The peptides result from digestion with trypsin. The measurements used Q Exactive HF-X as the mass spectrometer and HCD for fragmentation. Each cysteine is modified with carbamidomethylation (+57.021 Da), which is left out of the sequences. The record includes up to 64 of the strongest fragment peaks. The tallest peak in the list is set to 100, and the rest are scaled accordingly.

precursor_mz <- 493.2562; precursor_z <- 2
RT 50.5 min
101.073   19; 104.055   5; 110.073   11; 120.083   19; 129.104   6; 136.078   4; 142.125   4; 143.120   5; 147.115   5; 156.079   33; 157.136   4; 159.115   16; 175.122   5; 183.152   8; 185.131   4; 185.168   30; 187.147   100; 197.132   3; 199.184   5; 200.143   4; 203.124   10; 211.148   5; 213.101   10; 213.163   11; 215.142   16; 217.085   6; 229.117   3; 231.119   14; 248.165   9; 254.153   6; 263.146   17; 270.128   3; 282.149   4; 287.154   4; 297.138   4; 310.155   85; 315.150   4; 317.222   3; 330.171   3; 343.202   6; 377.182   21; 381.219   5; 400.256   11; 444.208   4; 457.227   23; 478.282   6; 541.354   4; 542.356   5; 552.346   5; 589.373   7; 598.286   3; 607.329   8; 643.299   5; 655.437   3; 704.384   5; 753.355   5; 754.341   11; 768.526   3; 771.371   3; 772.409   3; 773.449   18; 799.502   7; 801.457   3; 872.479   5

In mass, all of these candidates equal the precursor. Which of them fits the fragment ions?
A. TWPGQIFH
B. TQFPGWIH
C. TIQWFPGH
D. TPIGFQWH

C, namely TIQWFPGH. Matching the b and y ions to the spectrum gives 1 for A, 2 for B, 8 for C and 1 for D.

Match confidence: 0.99
Peak identities:
ion	m/z
imm Q	101.07
imm H	110.07
imm F	120.08
y1	156.08
a2	187.15
b2-H2O	197.13
y2	213.10
b2	215.14
y4++	229.12
QW-CO internal	287.15
y3	310.16
QW internal	315.15
b3	343.20
y4	457.23
y6-NH3	754.34
y6	771.37